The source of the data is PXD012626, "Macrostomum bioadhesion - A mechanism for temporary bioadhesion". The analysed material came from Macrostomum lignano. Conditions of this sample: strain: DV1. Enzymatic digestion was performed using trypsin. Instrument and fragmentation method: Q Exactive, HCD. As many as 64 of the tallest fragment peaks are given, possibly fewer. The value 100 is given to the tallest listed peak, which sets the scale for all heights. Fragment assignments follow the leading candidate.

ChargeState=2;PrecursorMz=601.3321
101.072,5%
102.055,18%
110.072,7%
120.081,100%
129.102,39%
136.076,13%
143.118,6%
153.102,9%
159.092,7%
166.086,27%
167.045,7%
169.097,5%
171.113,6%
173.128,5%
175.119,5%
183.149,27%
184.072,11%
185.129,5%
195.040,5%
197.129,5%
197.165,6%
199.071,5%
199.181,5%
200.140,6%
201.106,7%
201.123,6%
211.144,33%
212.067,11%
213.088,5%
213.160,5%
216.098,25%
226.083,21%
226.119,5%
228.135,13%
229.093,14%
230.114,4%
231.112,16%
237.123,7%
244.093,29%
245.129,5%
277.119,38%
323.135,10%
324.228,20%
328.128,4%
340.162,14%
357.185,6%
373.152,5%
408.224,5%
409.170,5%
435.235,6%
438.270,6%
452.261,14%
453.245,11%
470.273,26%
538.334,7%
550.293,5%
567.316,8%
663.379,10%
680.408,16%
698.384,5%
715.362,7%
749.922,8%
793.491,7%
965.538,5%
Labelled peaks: 120.081: immonium F, 277.119: y2-H2O, 211.144: int LP, 244.093: int NE, 183.149: int LP-CO, 166.086: y1, 470.273: b4, 216.098: int NE-CO, 226.083: int NE-H2O, 324.228: int LPL, 102.055: immonium E, 680.408: b6, 229.093: b2, 340.162: b3-NH3, 452.261: b4-H2O, 228.135: int IN, 453.245: b4-NH3, 212.067: b2-NH3, 663.379: b6-NH3, 567.316: b5, 793.491: b7, 715.362: y6-NH3, 357.185: b3, 200.140: int IN-CO, 438.270: int PLIN, 550.293: b5-NH3, 409.170: y3
Proposed sequence: NNKLPLINEF
Conf.: 99%
Modifications: none
Precursor mass error: -0.5 ppm
Intensity explained: 65%
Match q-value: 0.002
Neutral mass: 1200.650 Da
Termini: one end was not made by the enzyme
Stretches of unproven order: N8-E9